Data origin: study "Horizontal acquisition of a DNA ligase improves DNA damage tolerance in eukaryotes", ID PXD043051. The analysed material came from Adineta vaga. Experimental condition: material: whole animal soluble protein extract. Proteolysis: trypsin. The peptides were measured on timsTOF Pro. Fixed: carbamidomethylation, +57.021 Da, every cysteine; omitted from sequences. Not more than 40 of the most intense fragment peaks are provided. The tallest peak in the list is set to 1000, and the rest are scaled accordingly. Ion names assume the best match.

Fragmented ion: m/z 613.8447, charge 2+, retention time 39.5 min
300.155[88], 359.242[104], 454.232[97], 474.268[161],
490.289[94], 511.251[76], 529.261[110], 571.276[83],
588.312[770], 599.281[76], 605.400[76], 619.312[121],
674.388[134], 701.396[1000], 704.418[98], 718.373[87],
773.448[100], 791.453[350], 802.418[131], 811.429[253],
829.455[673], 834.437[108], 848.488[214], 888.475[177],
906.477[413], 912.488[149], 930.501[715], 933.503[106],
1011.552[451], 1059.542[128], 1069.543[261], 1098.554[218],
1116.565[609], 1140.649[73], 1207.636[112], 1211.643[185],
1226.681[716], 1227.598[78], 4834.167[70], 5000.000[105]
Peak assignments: 605.400 y5, 848.488 y7 +QD, 1011.552 y8 +Y, 834.437 b7, 933.503 b8 +V, 1226.681 p
First choice: SKYQDVLVFK
Assignment confidence: very likely
Competing matches: nothing close
Modified residues: none | Calculated monoisotopic mass: 1225.6707 Da | Bond coverage: 5 of 9 | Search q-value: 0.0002 | Neutral mass: 1225.675 Da